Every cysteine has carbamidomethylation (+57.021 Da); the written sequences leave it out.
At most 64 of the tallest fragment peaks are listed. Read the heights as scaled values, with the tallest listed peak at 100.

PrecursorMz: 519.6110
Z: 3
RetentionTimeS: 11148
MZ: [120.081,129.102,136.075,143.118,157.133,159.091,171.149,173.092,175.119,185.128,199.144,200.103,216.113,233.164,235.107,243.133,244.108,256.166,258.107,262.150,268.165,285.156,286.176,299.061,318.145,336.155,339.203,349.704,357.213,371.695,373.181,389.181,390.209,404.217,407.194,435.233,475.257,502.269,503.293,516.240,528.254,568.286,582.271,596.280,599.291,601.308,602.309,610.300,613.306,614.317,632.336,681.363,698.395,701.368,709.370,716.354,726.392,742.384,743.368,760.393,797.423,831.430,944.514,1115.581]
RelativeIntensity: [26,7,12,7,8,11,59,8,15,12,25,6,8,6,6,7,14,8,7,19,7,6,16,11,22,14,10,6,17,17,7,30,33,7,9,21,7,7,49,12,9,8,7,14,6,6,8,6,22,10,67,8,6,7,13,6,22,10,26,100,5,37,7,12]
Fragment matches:
m/z 175.119: y1
m/z 262.150: y2
m/z 390.209: y3
m/z 503.293: y4
m/z 632.336: y5
m/z 760.393: y6
m/z 831.430: y7
m/z 944.514: y8
m/z 1115.581: y10
m/z 199.144: b2
m/z 256.166: b3
m/z 613.306: b6
m/z 726.392: b7
m/z 797.423: b8
m/z 373.181: y3-17
m/z 742.384: y6-18
m/z 743.368: y6-17
m/z 371.695: y6-18(2+)
m/z 596.280: b6-17
m/z 709.370: b7-17
m/z 171.149: a2
m/z 698.395: a7
m/z 157.133: internal-LA-28
m/z 185.128: internal-LA
m/z 200.103: internal-AQ
m/z 216.113: internal-GW-28
m/z 243.133: internal-EL
m/z 244.108: internal-GW
m/z 258.107: internal-QE
m/z 285.156: internal-GNL
m/z 159.091: Imm-W
Proposed peptides:
#1 VVGWGNLAQELQSR (high)
Modifications: none | Monoisotopic mass: 1555.8107 Da | Mass error: +0.3 ppm | Neutral mass: 1555.811 Da

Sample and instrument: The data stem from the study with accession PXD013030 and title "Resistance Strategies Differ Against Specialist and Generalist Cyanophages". Recorded for this sample: organism: Synechococcus; treatment: cyanophage infection. Proteins were digested with trypsin. The instrument in this experiment was Q Exactive; ions were fragmented by HCD.